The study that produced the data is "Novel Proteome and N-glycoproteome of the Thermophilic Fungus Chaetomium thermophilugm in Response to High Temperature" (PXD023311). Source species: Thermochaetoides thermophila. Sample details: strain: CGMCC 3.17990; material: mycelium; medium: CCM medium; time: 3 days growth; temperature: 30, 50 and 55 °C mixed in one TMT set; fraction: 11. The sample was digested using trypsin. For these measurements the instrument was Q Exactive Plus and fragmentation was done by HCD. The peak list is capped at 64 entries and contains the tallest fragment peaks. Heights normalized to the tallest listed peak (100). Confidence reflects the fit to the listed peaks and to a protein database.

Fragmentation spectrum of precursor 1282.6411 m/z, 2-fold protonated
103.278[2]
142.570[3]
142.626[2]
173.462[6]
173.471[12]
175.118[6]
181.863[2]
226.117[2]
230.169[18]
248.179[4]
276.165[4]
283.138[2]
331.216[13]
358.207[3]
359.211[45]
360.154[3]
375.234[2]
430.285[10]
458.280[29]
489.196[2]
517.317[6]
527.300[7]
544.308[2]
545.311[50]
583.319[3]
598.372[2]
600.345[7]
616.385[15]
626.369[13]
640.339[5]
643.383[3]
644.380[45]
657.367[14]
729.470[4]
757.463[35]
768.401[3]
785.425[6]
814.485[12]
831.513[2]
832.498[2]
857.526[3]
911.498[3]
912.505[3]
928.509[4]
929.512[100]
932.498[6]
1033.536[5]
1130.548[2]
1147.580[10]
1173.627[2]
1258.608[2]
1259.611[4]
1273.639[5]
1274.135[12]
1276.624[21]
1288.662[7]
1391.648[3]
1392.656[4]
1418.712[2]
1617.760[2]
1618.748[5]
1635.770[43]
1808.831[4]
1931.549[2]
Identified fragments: 175.118 y1, 276.165 y2, 375.234 y3, 600.345 y5, 657.367 y6, 785.425 y7, 932.498 y8, 1033.536 y9, 1147.580 y10, 1276.624 y11, 1391.648 y12, 1635.770 y14, 359.211 b1, 458.280 b2, 545.311 b3, 644.380 b4, 757.463 b5, 814.485 b6, 929.512 b7, 1173.627 b9, 1288.662 b10, 358.207 y3-NH3, 583.319 y5-NH3, 640.339 y6-NH3, 768.401 y7-NH3, 1130.548 y10-NH3, 1258.608 y11-H2O, 1617.760 y14-H2O, 1618.748 y14-NH3, 527.300 b3-H2O, 626.369 b4-H2O, 911.498 b7-H2O, 331.216 a1, 430.285 a2, 517.317 a3, 616.385 a4, 729.470 a5, 1273.639 precursor-H2O^2, 1274.135 precursor-NH3^2, 226.117 int PQ, 283.138 int QGP, 360.154 int DPF, 489.196 int PFDE, 230.169 whole tag, 912.505 b7-H2O iso1, 1392.656 y12 iso1
Peptide matches:
  (+229.16)-EVSVLGDPFDENTFQGPQVTR, very strong, 99%
Mods: a TMT 6/10/11-plex tag on the N-terminus; Theoretical neutral mass: 2563.2757 Da; Precursor error: -3.2 ppm; Intensity explained: 91%; Backbone bonds with an ion: 18 of 20; Species: Chaetomium thermophilum